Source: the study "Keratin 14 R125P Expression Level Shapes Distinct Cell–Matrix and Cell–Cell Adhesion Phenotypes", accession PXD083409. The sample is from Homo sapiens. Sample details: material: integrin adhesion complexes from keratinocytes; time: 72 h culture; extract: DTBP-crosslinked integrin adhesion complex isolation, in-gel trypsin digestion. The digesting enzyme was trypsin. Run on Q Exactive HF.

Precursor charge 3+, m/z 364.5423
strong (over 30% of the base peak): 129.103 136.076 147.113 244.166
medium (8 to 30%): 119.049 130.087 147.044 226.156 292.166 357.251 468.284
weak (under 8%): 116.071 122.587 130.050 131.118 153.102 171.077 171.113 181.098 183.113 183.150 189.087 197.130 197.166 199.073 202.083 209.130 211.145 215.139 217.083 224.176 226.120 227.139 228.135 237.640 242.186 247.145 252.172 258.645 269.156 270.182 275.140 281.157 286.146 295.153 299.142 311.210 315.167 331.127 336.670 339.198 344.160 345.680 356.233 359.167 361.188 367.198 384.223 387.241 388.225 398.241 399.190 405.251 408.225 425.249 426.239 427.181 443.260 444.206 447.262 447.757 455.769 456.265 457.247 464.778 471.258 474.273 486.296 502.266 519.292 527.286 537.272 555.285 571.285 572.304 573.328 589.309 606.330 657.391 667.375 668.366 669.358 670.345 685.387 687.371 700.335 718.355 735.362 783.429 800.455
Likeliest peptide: YKLNSELPK
Certainty: 99%
Modifications: none
Theoretical neutral mass: 1090.6023 Da
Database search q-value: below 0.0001
From protein: Laminin subunit alpha-3 (LAMA3, Q16787)
Position in protein: 2658-2666
Organism: Homo sapiens
Precursor neutral mass: 1090.605 Da
Order not shown by the fragments: none
Annotation: 122.587 [y2^2+], 129.103 [y1-H2O], 130.087 [y1-NH3], 136.076 [immonium Y], 147.113 [y1], 183.150 [int(LP-CO)], 189.087 [int(SE-CO)], 199.073 [int(SE-H2O)], 202.083 [int(NS)], 211.145 [int(LP)], 217.083 [int(SE)], 226.156 [y2-H2O], 227.139 [y2-NH3], 228.135 [int(LN)], 242.186 [int(KL)], 244.166 [y2], 275.140 [b2-NH3], 292.166 [b2], 295.153 [b5-NH3^2+], 315.167 [int(LNS)], 331.127 [int(NSE)], 356.233 [int(KLN)], 357.251 [y3], 387.241 [b3-H2O], 388.225 [b3-NH3], 405.251 [b3], 443.260 [int(KLNS)], 455.769 [y8-H2O^2+], 456.265 [y8-NH3^2+], 464.778 [y8^2+], 468.284 [y4-H2O], 486.296 [y4], 502.266 [b4-NH3], 519.292 [b4], 573.328 [y5], 606.330 [b5], 669.358 [y6-H2O], 670.345 [y6-NH3], 687.371 [y6], 783.429 [y7-NH3], 800.455 [y7]